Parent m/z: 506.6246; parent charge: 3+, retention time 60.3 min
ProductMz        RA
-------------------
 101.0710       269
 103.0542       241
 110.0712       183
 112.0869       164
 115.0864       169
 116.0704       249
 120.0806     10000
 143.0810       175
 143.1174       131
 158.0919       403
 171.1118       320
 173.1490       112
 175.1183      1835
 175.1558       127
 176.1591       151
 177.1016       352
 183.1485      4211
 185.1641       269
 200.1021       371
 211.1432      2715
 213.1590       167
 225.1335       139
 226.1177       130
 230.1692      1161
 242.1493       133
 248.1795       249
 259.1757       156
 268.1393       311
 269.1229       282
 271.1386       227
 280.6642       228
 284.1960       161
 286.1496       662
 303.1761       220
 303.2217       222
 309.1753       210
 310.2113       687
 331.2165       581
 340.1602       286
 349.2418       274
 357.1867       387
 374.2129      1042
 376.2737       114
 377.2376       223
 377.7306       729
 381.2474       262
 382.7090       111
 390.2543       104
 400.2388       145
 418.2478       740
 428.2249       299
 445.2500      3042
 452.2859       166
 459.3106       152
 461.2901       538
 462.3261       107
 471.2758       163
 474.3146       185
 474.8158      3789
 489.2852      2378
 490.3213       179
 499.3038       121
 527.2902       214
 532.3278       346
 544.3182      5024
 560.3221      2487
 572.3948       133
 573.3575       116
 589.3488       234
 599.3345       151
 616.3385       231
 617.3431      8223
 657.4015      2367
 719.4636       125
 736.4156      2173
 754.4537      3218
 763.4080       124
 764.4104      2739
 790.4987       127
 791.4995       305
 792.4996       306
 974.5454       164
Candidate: (tmt)-TSAAGFPLVAAQR
Confidence: very strong
Mods: a TMT 6/10/11-plex tag on the N-terminus | Precursor error: -3.0 ppm | Backbone bonds with an ion: 12 of 12 | Order not fixed by the main ion series: none
Ion assignments: 101.0710: Imm-Q | 112.0869: Imm-R-NH3 | 115.0864: AA-CO internal | 120.0806: Imm-F | 143.0810: AA internal | 143.1174: VA-CO internal | 158.0919: y1-NH3 | 171.1118: VA internal | 175.1183: y1 | 183.1485: PL-CO internal | 185.1641: LV-CO internal | 200.1021: AQ internal | 211.1432: PL internal | 213.1590: LV internal | 230.1692: tag ion | 242.1493: VAA internal | 271.1386: AAQ internal | 284.1960: LVA internal | 286.1496: y2-NH3 | 303.1761: y2 | 303.2217: a1 | 310.2113: PLV internal | 331.2165: b1 | 357.1867: y3-NH3 | 374.2129: y3 | 377.7306: y7++ | 381.2474: PLVA internal | 390.2543: a2 | 400.2388: b2-H2O | 418.2478: b2 | 428.2249: y4-NH3 | 445.2500: y4 | 452.2859: PLVAA internal | 461.2901: a3 | 471.2758: b3-H2O | 489.2852: b3 | 527.2902: y5-NH3 | 532.3278: a4 | 544.3182: y5 | 560.3221: b4 | 589.3488: a5 | 599.3345: b5-H2O | 617.3431: b5 | 657.4015: y6 | 736.4156: a6 | 754.4537: y7 | 764.4104: b6 | 974.5454: b8

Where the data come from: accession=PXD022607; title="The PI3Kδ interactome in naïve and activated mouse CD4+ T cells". Sample from Mus musculus. Experimental condition: material: CD4+ T cell blasts; extract: streptavidin affinity purification; mixed: p110δ-AviTag vs control pull-down, unstimulated vs TCR-stimulated. Proteins were subjected to digestion with trypsin. The spectra come from Q Exactive Plus, and fragmentation was by HCD.